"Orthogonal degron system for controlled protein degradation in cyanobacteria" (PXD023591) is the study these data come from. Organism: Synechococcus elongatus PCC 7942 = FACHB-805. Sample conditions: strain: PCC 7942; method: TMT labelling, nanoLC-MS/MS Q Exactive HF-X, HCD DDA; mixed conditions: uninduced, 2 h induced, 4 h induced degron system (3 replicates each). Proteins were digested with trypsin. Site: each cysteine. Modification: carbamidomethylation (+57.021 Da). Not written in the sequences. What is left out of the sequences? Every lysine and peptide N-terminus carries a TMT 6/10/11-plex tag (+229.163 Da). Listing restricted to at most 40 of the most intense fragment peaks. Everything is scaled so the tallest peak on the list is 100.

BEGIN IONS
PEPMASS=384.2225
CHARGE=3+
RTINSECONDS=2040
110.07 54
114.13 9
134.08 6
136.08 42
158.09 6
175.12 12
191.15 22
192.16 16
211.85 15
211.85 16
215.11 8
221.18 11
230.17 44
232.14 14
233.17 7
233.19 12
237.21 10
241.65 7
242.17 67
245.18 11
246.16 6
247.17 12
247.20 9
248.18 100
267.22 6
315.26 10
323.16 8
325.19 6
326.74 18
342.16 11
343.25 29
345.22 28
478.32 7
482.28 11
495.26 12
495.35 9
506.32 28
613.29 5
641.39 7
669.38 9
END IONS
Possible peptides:
* LYYHLGR [very high]
Chemical formula: C52[13C]4H84N13[15N]O12
Monoisotopic mass: 1149.6498 Da
Precursor mass error: -3.6 ppm
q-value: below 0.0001
Identified fragments: immonium H 110.07, immonium Y 136.08, y1-17 158.09, y1 175.12, y2-17 215.11, whole tag 230.17, y2 232.14, y4^2 241.65, a1 315.26, b1 343.25, y3 345.22, a2 478.32, y4 482.28, b2 506.32, a3 641.39, b3 669.38